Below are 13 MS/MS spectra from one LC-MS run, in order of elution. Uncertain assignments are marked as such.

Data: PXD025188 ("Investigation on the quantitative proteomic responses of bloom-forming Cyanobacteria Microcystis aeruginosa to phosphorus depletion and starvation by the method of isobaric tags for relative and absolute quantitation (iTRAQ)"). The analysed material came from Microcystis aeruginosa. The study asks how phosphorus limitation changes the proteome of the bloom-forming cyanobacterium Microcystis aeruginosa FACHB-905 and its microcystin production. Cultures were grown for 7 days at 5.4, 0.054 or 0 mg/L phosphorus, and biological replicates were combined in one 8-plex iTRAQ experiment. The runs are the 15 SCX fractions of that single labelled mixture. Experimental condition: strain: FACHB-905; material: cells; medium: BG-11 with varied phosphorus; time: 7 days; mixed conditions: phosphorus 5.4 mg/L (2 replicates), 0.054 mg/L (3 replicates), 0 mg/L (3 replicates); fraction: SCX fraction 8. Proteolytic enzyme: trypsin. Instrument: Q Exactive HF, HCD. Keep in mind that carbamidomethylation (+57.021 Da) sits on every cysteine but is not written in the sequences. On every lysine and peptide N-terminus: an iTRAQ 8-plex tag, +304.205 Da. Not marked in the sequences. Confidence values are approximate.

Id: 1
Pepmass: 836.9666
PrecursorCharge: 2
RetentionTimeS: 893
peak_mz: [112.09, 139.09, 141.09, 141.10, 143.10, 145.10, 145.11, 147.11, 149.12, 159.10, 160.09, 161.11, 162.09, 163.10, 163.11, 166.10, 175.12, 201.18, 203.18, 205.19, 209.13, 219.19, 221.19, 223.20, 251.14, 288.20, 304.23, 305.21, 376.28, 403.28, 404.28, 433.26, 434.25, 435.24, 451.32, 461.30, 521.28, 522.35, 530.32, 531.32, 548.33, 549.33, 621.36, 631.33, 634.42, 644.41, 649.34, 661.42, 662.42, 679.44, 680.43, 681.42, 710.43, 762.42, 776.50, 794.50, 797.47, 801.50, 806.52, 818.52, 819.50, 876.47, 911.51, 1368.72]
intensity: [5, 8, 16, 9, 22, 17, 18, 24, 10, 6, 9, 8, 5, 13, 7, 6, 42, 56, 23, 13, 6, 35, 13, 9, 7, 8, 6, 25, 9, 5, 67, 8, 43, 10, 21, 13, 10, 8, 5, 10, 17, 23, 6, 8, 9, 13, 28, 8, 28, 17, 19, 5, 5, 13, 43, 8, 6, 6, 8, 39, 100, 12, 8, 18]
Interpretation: ESQINSSTAK (confidence 98%)
Matched peaks: tag ion 305.21; b1 434.25; y1 451.32; b2 521.28; y2 522.35; b3-H2O 631.33; b3 649.34; y4 710.43; b4 762.42; y5 797.47; b5 876.47; y6 911.51

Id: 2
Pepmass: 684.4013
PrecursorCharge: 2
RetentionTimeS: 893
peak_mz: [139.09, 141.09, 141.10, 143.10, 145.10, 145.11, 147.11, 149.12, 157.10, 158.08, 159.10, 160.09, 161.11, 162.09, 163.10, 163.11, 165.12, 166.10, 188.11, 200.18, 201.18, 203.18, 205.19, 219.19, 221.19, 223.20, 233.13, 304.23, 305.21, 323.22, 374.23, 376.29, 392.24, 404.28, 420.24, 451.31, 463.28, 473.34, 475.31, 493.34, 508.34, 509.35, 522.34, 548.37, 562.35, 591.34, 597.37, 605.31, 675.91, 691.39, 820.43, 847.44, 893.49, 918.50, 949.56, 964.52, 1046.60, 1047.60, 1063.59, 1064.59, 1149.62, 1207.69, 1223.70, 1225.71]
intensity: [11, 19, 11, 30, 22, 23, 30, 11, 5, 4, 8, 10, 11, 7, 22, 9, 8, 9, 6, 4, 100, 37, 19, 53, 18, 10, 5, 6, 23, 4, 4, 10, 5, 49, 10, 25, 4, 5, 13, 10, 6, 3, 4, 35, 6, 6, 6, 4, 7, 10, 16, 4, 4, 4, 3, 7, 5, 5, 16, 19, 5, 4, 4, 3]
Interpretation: VASEEPK (confidence 75%) or something unlisted (confidence 25%)
Matched peaks: tag ion 305.21; a1 376.29; b1 404.28; y1 451.31; b2 475.31; y2 548.37; b3 562.35; b4 691.39; b5 820.43; y5 893.49; y6 964.52

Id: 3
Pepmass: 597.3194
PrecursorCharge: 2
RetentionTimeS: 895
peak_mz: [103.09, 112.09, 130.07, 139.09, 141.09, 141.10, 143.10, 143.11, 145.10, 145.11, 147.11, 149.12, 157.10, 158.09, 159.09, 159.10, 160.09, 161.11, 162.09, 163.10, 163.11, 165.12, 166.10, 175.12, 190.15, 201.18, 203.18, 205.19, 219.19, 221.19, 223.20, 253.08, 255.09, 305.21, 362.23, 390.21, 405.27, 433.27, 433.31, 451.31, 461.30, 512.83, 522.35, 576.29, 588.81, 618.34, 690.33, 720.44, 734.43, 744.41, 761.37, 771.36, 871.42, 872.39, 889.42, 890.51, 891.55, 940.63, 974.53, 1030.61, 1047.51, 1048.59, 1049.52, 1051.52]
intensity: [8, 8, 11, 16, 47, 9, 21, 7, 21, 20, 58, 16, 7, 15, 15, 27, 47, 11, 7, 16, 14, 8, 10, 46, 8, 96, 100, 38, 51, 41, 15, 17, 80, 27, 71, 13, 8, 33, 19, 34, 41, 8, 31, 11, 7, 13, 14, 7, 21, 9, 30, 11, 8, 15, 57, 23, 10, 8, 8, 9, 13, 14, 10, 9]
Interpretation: QANWGSAR (confidence 80%) or something unlisted (confidence 20%)
Matched peaks: imm. R-NH3 112.09; y1-NH3 158.09; imm. W 159.09; y1 175.12; y4 390.21; a1 405.27; b1 433.27; y5 576.29; prec-NH3++ 588.81; b3 618.34; y6 690.33; y7 761.37

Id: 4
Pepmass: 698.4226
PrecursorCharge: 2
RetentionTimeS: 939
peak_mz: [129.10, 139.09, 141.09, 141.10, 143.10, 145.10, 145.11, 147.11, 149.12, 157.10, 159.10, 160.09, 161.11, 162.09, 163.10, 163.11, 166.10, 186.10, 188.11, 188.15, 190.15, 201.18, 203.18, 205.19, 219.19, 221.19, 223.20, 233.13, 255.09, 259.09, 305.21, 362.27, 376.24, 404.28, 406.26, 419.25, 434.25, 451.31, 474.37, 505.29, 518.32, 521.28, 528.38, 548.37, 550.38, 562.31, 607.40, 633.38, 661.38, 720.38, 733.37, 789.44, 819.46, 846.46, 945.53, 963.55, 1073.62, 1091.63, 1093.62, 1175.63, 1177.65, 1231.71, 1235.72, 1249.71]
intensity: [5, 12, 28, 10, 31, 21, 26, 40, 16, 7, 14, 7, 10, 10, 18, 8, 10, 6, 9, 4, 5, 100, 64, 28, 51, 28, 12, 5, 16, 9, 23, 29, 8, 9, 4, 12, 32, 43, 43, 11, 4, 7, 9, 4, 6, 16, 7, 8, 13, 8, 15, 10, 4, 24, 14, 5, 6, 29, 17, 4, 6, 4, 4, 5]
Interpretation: EAGVQGVK (confidence 90%)
Matched peaks: tag ion 305.21; a1 406.26; b1 434.25; y1 451.31; b2 505.29; y2 550.38; b3 562.31; y3 607.40; a4 633.38; b4 661.38; b5 789.44; b6 846.46; b7 945.53

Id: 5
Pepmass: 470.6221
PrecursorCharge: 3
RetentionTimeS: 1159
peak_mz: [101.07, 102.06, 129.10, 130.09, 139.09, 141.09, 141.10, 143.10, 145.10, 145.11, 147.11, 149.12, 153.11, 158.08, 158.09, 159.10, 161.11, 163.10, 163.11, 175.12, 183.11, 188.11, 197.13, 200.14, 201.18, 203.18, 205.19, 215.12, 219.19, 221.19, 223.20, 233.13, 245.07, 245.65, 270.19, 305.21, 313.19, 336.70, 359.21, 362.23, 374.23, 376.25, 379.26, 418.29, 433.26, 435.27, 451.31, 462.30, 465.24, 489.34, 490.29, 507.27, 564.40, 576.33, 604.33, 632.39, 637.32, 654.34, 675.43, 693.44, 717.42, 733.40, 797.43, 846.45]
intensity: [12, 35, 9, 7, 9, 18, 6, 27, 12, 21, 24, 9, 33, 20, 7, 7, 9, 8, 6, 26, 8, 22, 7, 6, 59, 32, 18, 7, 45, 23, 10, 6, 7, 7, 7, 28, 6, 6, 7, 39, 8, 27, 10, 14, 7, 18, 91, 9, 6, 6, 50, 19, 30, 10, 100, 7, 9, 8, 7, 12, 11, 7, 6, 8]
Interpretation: GQNIELK (confidence 95%)
Matched peaks: imm. Q 101.07; imm. E 102.06; tag ion 305.21; b1 362.23; y1 451.31; a2 462.30; b2 490.29; y2 564.40; a3 576.33; b3 604.33; y3-H2O 675.43; y3 693.44; b4 717.42; b5 846.45

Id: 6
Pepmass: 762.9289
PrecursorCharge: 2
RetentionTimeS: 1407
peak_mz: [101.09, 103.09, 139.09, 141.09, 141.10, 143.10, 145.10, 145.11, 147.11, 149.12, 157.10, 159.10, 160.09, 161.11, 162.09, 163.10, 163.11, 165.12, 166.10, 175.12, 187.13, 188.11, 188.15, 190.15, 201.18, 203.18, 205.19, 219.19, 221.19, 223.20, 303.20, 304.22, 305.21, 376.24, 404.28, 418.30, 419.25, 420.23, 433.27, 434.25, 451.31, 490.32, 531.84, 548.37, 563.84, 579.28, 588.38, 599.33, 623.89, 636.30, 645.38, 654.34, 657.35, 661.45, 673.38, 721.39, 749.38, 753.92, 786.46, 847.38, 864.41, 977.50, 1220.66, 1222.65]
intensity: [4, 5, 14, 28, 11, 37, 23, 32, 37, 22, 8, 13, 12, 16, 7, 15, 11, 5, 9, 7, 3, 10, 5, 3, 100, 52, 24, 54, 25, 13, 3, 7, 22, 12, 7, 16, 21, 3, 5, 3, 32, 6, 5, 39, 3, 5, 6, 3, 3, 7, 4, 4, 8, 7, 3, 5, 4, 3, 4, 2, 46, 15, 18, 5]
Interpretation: NCGLDIPK (confidence 90%)
Matched peaks: tag ion 305.21; b1 419.25; y1 451.31; y2 548.37; b2 579.28; b3 636.30; y3 661.45; a4 721.39; b4 749.38; prec-H2O++ 753.92; b5-NH3 847.38; b5 864.41; b6 977.50

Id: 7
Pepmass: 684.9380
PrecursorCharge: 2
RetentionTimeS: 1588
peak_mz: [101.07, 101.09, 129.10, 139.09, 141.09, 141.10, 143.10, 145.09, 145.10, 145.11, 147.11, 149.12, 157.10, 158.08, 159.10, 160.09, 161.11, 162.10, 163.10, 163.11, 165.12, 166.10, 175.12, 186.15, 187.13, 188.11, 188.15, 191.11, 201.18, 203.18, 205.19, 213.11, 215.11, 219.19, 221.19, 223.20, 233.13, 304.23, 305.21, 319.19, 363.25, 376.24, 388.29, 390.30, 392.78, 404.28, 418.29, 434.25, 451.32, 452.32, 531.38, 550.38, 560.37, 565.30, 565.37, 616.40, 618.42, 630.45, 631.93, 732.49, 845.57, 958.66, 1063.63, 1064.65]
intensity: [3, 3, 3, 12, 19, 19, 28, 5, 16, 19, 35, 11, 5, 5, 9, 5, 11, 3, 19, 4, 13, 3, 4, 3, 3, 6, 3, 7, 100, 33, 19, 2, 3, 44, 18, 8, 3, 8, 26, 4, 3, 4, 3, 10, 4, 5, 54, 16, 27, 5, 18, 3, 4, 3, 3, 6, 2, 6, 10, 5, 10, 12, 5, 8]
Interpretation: LLSSVNK (confidence 60%) or something unlisted (confidence 40%)
Matched peaks: tag ion 305.21; a1 390.30; b1 418.29; y1 451.32; b2 531.38; b3 618.42

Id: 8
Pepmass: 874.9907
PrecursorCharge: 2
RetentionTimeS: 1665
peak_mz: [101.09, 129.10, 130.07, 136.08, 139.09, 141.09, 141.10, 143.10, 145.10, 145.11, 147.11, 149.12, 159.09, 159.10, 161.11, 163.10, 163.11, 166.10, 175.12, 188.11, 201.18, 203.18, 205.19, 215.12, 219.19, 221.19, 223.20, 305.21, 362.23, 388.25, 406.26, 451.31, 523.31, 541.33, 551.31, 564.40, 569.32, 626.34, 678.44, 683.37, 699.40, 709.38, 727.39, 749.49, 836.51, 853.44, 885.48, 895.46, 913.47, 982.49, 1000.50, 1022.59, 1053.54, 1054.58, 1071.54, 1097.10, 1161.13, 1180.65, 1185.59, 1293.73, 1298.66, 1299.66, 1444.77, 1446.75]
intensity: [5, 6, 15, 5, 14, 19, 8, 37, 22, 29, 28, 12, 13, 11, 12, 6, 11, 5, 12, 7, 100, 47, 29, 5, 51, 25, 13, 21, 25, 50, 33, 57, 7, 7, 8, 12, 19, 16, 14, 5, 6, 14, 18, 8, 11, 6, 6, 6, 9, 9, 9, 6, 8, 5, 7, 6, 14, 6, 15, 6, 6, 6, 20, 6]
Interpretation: TYGTWSANIK (confidence 99%)
Matched peaks: imm. Y 136.08; imm. W 159.09; tag ion 305.21; b1 406.26; y1 451.31; a2 541.33; b2-H2O 551.31; y2 564.40; b2 569.32; b3 626.34; y3 678.44; b4-H2O 709.38; b4 727.39; y4 749.49; y5 836.51; a5 885.48; b5-H2O 895.46; b5 913.47; b6-H2O 982.49; b6 1000.50; y6 1022.59; b7-H2O 1053.54; b7 1071.54; y8 1180.65; b8 1185.59; b9 1298.66; b9 iso1 1299.66

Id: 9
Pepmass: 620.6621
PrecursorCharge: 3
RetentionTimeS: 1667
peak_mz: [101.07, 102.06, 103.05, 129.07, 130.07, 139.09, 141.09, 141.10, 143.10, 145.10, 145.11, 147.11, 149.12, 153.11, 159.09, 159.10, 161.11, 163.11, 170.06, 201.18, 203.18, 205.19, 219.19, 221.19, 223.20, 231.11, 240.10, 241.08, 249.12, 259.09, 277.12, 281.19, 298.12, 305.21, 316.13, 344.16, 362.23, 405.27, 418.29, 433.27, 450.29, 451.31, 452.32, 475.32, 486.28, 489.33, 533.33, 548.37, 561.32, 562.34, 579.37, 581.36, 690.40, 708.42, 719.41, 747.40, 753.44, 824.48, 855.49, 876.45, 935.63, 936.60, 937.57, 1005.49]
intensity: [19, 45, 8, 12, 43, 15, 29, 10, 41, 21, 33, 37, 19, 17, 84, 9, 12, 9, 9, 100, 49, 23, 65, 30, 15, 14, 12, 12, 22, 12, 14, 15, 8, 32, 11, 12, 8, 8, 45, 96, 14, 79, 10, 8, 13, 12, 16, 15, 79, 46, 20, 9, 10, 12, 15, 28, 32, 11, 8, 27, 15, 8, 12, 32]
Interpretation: QQWEEFEQK (confidence 99%)
Matched peaks: imm. Q 101.07; imm. E 102.06; imm. W 159.09; tag ion 305.21; a1 405.27; b1 433.27; y1 451.31; a2 533.33; b2 561.32; y2-NH3 562.34; y2 579.37; y3-H2O 690.40; y3 708.42; a3 719.41; b3 747.40; y4 855.49; b4 876.45; b5 1005.49

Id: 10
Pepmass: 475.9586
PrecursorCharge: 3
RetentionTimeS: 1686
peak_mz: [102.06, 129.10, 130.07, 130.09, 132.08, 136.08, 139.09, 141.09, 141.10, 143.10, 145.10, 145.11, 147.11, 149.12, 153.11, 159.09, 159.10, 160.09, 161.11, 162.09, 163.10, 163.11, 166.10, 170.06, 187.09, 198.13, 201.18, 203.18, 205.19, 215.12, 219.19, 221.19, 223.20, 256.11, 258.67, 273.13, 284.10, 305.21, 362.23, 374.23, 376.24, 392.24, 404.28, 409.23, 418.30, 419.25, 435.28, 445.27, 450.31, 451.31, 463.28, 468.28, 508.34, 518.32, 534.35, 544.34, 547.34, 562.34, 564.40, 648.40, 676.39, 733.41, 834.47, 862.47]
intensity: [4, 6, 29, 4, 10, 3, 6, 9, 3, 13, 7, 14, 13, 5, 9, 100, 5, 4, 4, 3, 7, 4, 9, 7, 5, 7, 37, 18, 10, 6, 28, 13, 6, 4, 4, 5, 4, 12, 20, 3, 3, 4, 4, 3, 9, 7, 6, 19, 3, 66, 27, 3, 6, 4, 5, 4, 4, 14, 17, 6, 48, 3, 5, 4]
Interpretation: GTVNWLK (confidence 90%)
Matched peaks: imm. W 159.09; tag ion 305.21; b1 362.23; a2 435.28; b2-H2O 445.27; y1 451.31; b2 463.28; a3 534.35; b3-H2O 544.34; b3 562.34; y2 564.40; a4 648.40; b4 676.39; a5 834.47; b5 862.47

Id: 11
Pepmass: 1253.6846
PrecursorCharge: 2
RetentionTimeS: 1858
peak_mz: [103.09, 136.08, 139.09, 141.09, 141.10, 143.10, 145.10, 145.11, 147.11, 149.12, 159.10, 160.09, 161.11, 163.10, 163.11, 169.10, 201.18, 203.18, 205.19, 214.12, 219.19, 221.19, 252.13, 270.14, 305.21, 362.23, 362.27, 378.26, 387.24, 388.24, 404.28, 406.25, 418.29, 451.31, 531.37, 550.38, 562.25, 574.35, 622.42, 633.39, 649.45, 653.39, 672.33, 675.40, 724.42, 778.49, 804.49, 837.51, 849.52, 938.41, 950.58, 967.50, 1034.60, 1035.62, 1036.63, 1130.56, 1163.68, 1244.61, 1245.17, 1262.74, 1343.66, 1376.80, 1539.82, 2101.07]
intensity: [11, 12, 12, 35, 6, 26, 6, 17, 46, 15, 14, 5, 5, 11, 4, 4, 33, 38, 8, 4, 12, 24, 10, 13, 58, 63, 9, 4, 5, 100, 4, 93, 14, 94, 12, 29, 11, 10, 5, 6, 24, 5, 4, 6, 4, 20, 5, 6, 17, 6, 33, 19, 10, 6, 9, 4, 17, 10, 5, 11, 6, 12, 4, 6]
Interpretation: TPATYEYNVNVTAEVVK (confidence 99%)
Matched peaks: imm. Y 136.08; int(PAT-H2O) 252.13; int(PAT) 270.14; tag ion 305.21; a1 378.26; b1 406.25; y1 451.31; y2 550.38; int(PATYE) 562.25; b3 574.35; y3 649.45; b4 675.40; y4 778.49; y5 849.52; y6 950.58; b6 967.50; b7 1130.56; y8 1163.68; b8 1244.61; prec-NH3++ 1245.17; y9 1262.74; b9 1343.66; y10 1376.80; y16 2101.07

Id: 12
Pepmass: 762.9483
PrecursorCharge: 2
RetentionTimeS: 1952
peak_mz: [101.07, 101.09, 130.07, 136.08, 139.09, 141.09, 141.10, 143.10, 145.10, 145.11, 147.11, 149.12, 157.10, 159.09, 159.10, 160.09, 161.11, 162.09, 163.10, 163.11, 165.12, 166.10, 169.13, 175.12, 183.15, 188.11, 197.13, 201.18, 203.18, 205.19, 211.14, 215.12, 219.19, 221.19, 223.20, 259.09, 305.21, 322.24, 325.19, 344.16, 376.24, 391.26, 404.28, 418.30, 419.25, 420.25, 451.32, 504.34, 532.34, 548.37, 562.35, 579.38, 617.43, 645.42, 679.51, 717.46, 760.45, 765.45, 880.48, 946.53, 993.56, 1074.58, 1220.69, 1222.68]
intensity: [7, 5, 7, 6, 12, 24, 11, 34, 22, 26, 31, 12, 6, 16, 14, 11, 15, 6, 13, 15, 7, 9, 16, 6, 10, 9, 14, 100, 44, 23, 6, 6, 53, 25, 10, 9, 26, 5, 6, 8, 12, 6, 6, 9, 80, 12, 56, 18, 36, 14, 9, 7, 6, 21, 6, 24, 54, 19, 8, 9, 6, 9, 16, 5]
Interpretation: NLLDWQK (confidence 95%)
Matched peaks: imm. Q 101.07; imm. W 159.09; tag ion 305.21; a1 391.26; b1 419.25; y1 451.32; a2 504.34; b2 532.34; y2-NH3 562.35; y2 579.38; a3 617.43; b3 645.42; b4 760.45; y3 765.45; y4 880.48; b5 946.53; y5 993.56; b6 1074.58

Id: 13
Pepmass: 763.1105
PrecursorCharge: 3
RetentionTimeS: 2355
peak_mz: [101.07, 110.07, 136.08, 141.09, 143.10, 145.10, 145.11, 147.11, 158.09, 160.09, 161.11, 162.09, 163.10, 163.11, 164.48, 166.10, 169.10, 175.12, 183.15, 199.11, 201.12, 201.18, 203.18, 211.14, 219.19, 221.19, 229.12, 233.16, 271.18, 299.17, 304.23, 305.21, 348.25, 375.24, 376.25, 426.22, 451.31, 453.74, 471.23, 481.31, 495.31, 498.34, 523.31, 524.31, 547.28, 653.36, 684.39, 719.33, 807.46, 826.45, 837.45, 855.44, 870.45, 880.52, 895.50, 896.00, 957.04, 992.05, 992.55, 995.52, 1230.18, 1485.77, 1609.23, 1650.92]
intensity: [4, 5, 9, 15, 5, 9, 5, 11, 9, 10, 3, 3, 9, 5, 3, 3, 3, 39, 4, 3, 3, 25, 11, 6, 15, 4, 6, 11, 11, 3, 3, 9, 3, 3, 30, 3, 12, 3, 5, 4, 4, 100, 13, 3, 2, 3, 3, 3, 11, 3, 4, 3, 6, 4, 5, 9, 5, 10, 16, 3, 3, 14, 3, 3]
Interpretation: unassigned